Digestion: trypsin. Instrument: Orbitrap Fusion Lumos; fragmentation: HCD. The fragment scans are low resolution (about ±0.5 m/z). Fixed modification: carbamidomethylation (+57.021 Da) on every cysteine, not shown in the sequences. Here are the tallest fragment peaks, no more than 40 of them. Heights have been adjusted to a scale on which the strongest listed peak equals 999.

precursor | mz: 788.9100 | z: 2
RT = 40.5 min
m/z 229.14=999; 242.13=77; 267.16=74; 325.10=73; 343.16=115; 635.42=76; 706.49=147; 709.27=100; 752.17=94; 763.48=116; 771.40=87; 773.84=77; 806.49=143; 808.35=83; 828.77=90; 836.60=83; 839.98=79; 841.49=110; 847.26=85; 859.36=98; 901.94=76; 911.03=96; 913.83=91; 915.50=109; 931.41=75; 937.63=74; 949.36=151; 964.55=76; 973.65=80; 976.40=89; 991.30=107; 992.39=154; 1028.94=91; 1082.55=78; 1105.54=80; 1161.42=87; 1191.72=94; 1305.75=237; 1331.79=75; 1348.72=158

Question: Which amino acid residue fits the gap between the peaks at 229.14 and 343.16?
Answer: It works out to 114.02, which fits asparagine (N) (residue mass 114.04).

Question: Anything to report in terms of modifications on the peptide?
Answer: Yes, it carries carbamylation on K7.

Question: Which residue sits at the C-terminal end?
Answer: The residue is leucine or isoleucine (L/I).

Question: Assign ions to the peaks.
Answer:
229.14 → y2
267.16 → b2
325.10 → y3-H2O
343.16 → y3
635.42 → b6
771.40 → y6
806.49 → b7
964.55 → a8
992.39 → b8
1105.54 → b9
1331.79 → b11-NH3
1348.72 → b11

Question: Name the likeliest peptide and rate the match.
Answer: EHGPLTK(carb)WIENPI, 0.90

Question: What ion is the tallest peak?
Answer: The ion observed at m/z 229.14 is y2. It represents the last 2 residues (PI), charge 1+.